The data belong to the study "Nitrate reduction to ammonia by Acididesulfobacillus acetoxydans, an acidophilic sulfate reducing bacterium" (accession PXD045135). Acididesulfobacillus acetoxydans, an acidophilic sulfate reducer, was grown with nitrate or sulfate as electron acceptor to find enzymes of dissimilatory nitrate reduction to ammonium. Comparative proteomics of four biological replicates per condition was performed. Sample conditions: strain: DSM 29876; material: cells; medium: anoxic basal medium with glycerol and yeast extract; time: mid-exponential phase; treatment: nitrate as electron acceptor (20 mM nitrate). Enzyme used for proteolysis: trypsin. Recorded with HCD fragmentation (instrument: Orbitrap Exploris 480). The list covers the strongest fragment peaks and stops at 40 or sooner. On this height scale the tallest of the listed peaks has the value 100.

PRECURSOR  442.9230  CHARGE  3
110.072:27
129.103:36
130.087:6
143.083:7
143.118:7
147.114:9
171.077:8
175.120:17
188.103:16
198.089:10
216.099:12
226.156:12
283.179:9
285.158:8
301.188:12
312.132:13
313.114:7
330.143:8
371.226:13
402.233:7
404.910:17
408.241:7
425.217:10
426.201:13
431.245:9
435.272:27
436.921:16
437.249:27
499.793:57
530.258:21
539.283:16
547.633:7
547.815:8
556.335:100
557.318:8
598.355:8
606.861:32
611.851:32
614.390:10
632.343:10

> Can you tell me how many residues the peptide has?
A total of 11 residues.

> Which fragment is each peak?
175.12 [y1 +R] | 371.23 [y6^2] | 435.27 [y7^2 +K] | 499.79 [y8^2 +E] | 556.34 [y9^2 +L] | 606.86 [y10^2 +T] | 404.91 [y10^3] | 216.10 [b2 +NT] | 198.09 [b2-H2O] | 188.10 [a2] | 301.19 [a3] | 436.92 [prec-H2O^3] | 437.25 [prec-NH3^3]

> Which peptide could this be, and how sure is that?
NTLEKLERPAR [confident, 99%]